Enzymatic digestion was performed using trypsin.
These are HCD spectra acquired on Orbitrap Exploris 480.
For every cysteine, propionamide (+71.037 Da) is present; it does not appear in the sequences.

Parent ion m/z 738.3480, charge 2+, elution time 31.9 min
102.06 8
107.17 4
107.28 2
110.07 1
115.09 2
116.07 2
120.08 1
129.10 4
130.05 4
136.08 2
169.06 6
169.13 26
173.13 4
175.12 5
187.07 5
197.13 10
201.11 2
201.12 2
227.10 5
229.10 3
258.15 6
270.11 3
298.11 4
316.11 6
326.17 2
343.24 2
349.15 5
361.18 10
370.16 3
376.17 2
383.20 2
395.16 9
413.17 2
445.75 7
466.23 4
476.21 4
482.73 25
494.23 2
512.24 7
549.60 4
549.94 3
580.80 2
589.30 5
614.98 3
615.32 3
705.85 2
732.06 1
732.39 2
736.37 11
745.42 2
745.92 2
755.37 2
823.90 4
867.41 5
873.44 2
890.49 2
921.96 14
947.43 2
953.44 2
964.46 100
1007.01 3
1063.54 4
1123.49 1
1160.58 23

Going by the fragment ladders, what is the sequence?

The precursor sits at m/z 738.3480 with charge 2+, so the neutral mass is 1474.681 Da.

The y-ion series, read from the C-terminus, with a start of 19.018 (water plus a proton):
y1 175.12: +156.10 = R
y 361.18: +186.06 = possibly W, or A + D, or E + G
y 476.21: +115.03 = D
y 589.30: +113.09 = L/I
y 736.37: +147.07 = F
y 867.41: +131.04 = M
y 964.46: +97.05 = P
y 1063.54: +99.08 = V
y 1160.58: +97.04 = P
What remains between the final y ion and the whole peptide (MH+)? 315.11 = possibly E + W

Reading the b ions from the N-terminus, with a proton (1.007) as the start:
b 187.07: +186.06 = possibly W, or A + D, or E + G
b 316.11: +129.04 = E
b 413.17: +97.06 = P
b 512.24: +99.07 = V

These steps get as far as [186.06]EPVPMFLD[186.06]R, leaving the gaps open. Any L could be I.

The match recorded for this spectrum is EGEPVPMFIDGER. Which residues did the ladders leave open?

186.06 = EG (calculated 186.064)
186.06 = GE (calculated 186.064)
Whole peptide: calculated 1474.676 Da, measured 1474.681.

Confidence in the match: 99%
Annotated peaks: a1 at 102.06; imm(F) at 120.08; b2-H2O at 169.06; int PV-CO at 169.13; y1 at 175.12; b2 at 187.07; int PV at 197.13; int PM-CO at 201.11; int EP at 227.10; int PM at 229.10; b3-H2O at 298.11; b3 at 316.11; int EPV at 326.17; y3 at 361.18; int PMF at 376.17; int GEPV at 383.20; b4-H2O at 395.16; b4 at 413.17; y4 at 476.21; y8++ at 482.73; b5-H2O at 494.23; b5 at 512.24; y10++ at 580.80; y5 at 589.30; y6 at 736.37; y7 at 867.41; y8-NH3 at 947.43; y8 at 964.46; y9 at 1063.54; y10 at 1160.58